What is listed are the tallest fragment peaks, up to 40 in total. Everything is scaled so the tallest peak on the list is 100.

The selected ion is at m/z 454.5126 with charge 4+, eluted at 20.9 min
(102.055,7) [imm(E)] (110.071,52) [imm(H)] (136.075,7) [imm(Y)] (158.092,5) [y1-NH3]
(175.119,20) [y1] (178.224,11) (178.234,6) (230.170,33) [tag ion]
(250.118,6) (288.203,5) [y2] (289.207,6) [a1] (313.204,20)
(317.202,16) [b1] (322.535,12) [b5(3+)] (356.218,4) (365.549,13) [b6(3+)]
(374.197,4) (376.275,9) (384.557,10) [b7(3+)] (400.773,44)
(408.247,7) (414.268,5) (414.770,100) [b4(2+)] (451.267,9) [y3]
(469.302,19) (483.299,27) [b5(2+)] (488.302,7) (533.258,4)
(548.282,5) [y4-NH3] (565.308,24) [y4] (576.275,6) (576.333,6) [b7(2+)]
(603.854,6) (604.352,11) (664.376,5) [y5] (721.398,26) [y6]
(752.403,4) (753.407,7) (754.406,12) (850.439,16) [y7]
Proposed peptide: [TMT6plex]-SPGK[TMT6plex]HEGVNYIR
Confidence: high
Modified residues: a TMT 6/10/11-plex tag on the N-terminus and a TMT 6/10/11-plex tag on K4 | Formula: C75[13C]8H133N21[15N]2O22 | Calculated monoisotopic mass: 1814.0205 Da | Precursor error: +0.5 ppm | Intensity explained: 68% | Bonds covered: 9 of 11 | Observed mass: 1814.021 Da

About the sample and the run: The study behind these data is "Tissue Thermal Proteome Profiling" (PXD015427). The material is from Rattus norvegicus. The protease used was trypsin. MS/MS on Q Exactive, fragmentation by HCD.